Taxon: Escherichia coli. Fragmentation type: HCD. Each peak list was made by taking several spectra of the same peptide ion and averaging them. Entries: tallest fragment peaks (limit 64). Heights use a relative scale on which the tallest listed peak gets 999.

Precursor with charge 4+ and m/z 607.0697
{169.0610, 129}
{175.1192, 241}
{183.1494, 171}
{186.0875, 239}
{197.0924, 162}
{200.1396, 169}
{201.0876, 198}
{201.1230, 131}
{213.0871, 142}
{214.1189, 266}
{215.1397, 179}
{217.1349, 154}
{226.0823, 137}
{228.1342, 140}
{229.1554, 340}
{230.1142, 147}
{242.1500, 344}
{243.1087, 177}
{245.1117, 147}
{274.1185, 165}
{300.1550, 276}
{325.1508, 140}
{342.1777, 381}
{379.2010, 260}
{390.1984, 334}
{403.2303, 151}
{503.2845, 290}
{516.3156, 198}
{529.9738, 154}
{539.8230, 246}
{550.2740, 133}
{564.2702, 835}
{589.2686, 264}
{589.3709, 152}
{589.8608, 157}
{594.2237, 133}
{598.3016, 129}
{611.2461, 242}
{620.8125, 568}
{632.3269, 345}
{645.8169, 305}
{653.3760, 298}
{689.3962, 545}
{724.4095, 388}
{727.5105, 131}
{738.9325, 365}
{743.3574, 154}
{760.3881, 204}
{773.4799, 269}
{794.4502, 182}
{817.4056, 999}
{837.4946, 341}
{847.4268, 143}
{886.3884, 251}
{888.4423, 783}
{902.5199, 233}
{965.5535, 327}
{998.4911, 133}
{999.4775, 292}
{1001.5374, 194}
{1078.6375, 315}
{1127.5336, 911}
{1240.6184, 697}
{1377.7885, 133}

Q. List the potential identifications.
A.
#1 LQAGERDLDEIIAIAGQELNEK: high

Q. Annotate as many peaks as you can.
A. y3 390.20, y4 503.28, y5 632.33, y6 760.39, y7 817.41, y8 888.44, b2 242.15, b9 998.49, b10 1127.53, b10²⁺ 564.27, b11 1240.62, b11²⁺ 620.81, y6-NH3 743.36